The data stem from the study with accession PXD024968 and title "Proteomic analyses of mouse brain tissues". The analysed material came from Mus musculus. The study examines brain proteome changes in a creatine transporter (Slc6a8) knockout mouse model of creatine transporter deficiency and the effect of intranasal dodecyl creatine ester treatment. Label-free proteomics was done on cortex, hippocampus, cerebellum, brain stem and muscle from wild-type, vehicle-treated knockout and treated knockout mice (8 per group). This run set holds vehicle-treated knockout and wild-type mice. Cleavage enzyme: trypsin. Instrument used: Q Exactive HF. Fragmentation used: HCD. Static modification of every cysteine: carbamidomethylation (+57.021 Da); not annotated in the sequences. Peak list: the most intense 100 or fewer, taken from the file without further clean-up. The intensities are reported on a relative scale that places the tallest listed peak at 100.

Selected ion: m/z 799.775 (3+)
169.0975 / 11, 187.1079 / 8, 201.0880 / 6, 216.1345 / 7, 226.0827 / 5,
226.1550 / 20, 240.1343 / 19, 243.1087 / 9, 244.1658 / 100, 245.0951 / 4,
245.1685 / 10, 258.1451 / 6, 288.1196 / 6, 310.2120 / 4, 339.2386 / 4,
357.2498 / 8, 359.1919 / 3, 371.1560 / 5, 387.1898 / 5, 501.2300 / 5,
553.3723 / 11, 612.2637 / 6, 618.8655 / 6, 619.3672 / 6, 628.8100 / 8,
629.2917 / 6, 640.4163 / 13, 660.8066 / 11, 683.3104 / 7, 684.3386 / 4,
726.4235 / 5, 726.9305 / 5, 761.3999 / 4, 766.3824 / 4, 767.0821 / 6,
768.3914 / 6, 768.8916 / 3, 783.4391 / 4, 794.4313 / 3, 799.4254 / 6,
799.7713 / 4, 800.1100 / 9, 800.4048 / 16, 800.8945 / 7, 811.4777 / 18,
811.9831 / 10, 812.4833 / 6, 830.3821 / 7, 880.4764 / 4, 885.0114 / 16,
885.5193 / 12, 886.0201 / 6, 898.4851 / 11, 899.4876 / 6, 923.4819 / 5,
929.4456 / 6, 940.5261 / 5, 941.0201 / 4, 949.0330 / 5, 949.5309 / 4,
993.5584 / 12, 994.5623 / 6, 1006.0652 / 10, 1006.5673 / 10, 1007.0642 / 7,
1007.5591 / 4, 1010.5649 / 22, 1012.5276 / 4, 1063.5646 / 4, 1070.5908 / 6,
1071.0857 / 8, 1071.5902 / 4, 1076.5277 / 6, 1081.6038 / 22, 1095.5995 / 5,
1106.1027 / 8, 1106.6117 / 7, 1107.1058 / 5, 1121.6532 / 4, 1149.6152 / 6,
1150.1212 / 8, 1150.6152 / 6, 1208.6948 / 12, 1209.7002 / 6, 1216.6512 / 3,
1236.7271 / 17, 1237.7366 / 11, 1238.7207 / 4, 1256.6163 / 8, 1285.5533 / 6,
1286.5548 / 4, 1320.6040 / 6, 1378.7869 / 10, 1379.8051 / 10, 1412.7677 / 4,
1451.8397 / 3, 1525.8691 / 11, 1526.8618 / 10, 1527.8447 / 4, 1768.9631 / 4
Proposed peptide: VSAENQFGISKPLKSEEPVIPK
Probability: 0.99
Lower-ranked matches: n/a
PTMs: none
Chemical formula: C108H177N27O34
Monoisotopic mass: 2396.2951 Da
Matched intensity: 64%
Backbone bonds with an ion: 13 of 21
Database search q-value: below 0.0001
From protein: Titin (Ttn, A2ASS6)
Protein positions: 32091-32112
Ions assigned: y2 +PK 244.1658, y3 +I 357.2498, y5 +PV 553.3723, y8 +SEE 898.4851, y11 +PLK 1236.7271, y11^2 618.8655, y13 +SK 1451.8397, y13^2 726.4235, y15^2 +GI 811.4777, y16^2 +F 885.0114, y17^2 +Q 949.0330, y18^2 +N 1006.0652, y19^2 +E 1070.5908, y20^2 +A 1106.1027, y21^2 +S 1149.6152, b2 +VS 187.1079, b3 +A 258.1451, b4 +E 387.1898, b5 +N 501.2300, b6 +Q 629.2917, y2-18 226.1550, y3-18 339.2386, y7-17 794.4313, y8-18 880.4764, y10-18 1121.6532, y17-17^2 940.5261, b2-18 169.0975, b3-18 240.1343, b6-17 612.2637, b9-17 929.4456, b19-17^2 1012.5276, a4 359.1919, p^3 799.7713, int(AE) 201.0880, int(SK) 216.1345, int(NQ) 243.1087, int(SAE) 288.1196, int(PVI) 310.2120, y2 13C 245.1685, y11^2 13C 619.3672, y13^2 13C 726.9305, p^3 13C 800.1100, y15^2 13C 811.9831, y15^2 13C2 812.4833, y16^2 13C 885.5193, y16^2 13C2 886.0201, y8 13C 899.4876, y17-17^2 13C 941.0201, y17^2 13C 949.5309, y18^2 13C 1006.5673, y18^2 13C2 1007.0642, y18^2 13C3 1007.5591, y19^2 13C 1071.0857, y19^2 13C2 1071.5902, y20^2 13C 1106.6117, y20^2 13C2 1107.1058, y21^2 13C 1150.1212, y21^2 13C2 1150.6152, y11 13C 1237.7366